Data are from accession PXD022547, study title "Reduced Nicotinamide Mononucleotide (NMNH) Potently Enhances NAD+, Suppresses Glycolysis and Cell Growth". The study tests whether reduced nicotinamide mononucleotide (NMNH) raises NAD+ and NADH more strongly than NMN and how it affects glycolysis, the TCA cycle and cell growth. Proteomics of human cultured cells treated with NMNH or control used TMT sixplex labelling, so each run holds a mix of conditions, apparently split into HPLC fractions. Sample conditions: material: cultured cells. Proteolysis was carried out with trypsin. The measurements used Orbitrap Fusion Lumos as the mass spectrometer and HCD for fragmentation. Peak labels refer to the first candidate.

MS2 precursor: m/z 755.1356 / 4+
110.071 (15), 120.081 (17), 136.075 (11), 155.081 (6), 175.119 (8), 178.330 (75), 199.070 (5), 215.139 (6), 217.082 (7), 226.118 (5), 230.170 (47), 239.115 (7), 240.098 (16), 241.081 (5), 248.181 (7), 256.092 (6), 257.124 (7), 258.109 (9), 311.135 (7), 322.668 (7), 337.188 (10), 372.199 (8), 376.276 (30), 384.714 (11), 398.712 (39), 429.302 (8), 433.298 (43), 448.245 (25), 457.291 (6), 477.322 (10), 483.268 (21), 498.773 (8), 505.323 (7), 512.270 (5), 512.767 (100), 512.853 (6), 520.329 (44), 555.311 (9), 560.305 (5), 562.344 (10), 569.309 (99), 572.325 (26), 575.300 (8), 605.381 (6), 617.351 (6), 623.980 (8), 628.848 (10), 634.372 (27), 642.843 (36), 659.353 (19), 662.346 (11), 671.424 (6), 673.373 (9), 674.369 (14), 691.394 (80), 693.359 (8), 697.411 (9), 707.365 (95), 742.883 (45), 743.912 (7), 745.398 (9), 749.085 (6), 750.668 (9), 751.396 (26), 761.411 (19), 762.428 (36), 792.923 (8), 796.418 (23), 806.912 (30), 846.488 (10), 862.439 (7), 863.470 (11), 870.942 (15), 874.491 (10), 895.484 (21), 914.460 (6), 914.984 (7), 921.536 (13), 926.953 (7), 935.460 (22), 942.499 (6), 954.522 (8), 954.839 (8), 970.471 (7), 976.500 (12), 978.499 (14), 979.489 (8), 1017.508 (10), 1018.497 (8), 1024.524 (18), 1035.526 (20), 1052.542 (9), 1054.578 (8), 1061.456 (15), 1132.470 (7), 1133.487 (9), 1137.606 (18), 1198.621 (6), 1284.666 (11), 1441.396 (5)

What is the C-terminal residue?
It is lysine (K).

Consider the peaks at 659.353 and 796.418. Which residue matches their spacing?
That is a gap of 137.065, so it matches histidine (H) (residue mass 137.059).

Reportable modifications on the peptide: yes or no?
Yep: a TMT 6/10/11-plex tag on the N-terminus and a TMT 6/10/11-plex tag on K24.

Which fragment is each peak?
immonium H	110.071
immonium F	120.081
int. DT-H2O	199.070
int. DT	217.082
tag ion	230.170
int. QE-H2O	240.098
int. QQ	257.124
int. QE	258.109
y1	376.276
b5++	398.712
a2	429.302
y2	433.298
b6++	448.245
b7++	512.767
y3	520.329
b8-H2O++	560.305
b8++	569.309
b3	572.325
y4-NH3	617.351
y4	634.372
b9++	642.843
b4	659.353
y5-NH3	674.369
y5	691.394
b10++	707.365
b11++	742.883
y6-NH3	745.398
y6	762.428
b5	796.418
b12++	806.912
y7	863.470
b13++	870.942
b6	895.484
b14-NH3++	926.953
b14++	935.460
y8	978.499
y9-H2O	1017.508
y9-NH3	1018.497
b7	1024.524
y9	1035.526
b8	1137.606

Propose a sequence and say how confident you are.
(tmt)-QVDSHVELFEAQQELGDTAGNSGK(tmt), 95%

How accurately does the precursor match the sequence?
m/z calculated: 755.1359. Resulting error: -0.4 ppm.

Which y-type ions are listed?
y1, y2, y3, y4, y5, y6, y7, y8 and y9.

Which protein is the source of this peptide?
Inhibitor of growth protein 1 (ING1, Q9UK53), residues 248 to 271.